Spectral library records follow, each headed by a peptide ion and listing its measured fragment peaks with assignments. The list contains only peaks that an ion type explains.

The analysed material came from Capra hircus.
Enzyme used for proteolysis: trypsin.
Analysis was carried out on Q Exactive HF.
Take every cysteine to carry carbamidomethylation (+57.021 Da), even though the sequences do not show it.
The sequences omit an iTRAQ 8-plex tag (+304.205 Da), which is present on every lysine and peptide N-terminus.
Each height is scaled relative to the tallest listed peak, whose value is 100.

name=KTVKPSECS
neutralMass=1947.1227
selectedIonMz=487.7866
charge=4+
MZ,intensity,Ion
102.055,22.6,imm E
106.050,58.7,y1
133.043,95.8,imm C(cam)
248.071,31.9,y2-H2O
266.081,54.5,y2
305.210,49.3,tag ion
369.257,100.0,b1++
410.778,65.2,b2-H2O++
419.780,77.5,b2++
457.313,93.2,b4+++
460.308,19.3,b3-H2O++
469.313,41.2,b3++
579.204,25.8,y5
633.423,19.1,internal-TVK
Confidence in the match: 98%

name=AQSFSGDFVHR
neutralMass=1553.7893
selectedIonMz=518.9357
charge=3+
MZ,intensity,Ion
101.071,24.8,imm Q
110.071,80.4,imm H
175.119,61.7,y1
207.114,22.8,internal-SF-CO
235.106,9.1,internal-SF
237.135,9.7,internal-VH
260.088,10.8,internal-SGD
295.152,19.1,y2-NH3
312.178,19.9,y2
348.253,13.3,a1
376.246,100.0,b1
411.248,15.5,y3
504.303,43.1,b2
558.314,32.4,y4
563.341,12.2,a3
573.325,18.9,b3-H2O
591.336,25.4,b3
730.363,15.3,y6
817.388,22.4,y7
Confidence in the match: 99%

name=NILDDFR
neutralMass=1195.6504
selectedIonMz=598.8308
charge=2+
MZ,intensity,Ion
112.087,4.2,imm R-NH3
158.092,10.1,y1-NH3
175.119,26.0,y1
235.107,3.6,internal-DF-CO
263.103,1.2,internal-DF
304.177,1.4,y2-H2O
305.162,11.3,y2-NH3
322.188,100.0,y2
344.145,3.0,internal-LDD
391.256,2.9,a1
419.252,31.7,b1
437.215,12.8,y3
504.342,7.5,a2
532.336,10.0,b2
535.211,2.1,y4-NH3
552.242,3.4,y4
645.422,2.7,b3
665.324,4.8,y5
760.444,4.9,b4
778.408,4.1,y6
Confidence in the match: 99%

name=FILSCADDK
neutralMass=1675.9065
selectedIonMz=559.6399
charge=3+
MZ,intensity,Ion
133.043,24.3,imm C(cam)
159.077,2.6,internal-AD-CO
187.072,2.2,internal-AD
204.080,7.9,internal-CA-CO
220.075,2.4,internal-SC-CO
232.075,3.9,internal-CA
248.070,7.5,internal-SC
305.209,13.9,tag ion
347.103,4.1,internal-CAD
424.283,13.4,a1
451.320,26.7,y1
452.277,100.0,b1
537.366,13.2,a2
565.361,76.2,b2
566.350,21.3,y2
650.450,2.6,a3
663.357,2.4,y3-H2O
678.444,13.8,b3
681.369,17.5,y3
747.465,9.1,b4-H2O
752.406,9.1,y4
765.480,3.2,b4
Confidence in the match: 99%